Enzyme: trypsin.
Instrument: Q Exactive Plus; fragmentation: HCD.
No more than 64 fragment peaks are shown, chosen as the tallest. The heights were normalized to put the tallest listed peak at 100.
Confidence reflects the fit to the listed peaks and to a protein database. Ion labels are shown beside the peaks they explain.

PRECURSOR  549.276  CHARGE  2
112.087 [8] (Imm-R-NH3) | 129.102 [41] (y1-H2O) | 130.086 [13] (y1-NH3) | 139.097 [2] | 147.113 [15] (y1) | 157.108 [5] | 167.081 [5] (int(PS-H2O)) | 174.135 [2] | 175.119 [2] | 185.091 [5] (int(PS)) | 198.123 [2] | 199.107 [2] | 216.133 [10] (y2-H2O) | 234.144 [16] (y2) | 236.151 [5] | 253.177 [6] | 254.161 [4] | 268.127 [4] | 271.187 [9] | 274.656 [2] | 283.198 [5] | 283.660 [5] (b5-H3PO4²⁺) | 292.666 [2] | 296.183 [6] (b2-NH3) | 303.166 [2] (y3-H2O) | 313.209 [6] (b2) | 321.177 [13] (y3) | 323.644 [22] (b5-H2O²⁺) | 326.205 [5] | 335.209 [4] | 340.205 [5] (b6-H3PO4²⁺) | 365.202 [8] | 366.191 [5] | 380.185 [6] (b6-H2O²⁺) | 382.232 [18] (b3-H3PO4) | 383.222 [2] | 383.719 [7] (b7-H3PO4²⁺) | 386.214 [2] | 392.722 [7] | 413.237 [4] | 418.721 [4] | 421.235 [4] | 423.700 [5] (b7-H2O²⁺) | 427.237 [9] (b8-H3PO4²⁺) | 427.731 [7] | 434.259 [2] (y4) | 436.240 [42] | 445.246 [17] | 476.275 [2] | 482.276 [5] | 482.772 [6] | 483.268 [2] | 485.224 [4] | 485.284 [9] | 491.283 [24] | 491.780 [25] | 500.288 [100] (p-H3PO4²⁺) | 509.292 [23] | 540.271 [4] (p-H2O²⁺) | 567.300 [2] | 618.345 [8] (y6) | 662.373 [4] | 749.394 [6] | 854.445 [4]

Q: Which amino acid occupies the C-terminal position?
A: Lysine, written K.

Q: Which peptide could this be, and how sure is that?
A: RRS(ph)PSLSSK [very high, 98%]

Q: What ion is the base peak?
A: The identity of the m/z 500.288 peak is p-H3PO4²⁺: the whole peptide after loss of phosphoric acid.

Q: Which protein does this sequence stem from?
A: Serine/arginine repetitive matrix protein 1 (SRRM1, Q8IYB3), residues 651 to 659.